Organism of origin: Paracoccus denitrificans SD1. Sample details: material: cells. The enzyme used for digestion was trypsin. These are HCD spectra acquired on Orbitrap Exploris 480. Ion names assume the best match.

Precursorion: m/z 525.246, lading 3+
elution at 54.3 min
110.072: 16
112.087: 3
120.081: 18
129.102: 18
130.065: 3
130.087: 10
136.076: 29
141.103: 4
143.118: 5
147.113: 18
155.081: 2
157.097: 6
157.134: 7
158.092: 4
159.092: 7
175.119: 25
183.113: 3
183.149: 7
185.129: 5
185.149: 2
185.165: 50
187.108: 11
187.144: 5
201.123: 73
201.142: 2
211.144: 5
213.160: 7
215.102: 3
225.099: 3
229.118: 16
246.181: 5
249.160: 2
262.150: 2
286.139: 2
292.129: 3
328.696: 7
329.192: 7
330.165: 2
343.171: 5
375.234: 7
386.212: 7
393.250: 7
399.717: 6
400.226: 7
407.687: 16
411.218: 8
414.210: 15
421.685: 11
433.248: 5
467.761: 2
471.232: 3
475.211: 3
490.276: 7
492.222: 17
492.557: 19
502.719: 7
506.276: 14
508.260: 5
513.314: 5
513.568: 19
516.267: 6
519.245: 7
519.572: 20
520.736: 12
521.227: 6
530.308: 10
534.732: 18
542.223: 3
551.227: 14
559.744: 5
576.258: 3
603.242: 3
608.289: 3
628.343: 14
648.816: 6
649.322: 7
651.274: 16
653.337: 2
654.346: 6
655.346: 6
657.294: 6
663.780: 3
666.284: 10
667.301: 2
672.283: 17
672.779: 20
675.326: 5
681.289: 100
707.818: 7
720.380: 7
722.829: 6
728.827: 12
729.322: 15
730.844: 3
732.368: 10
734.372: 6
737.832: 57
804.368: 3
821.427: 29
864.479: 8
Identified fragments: none
Interpretation: unidentified
Neutral mass: 1572.716 Da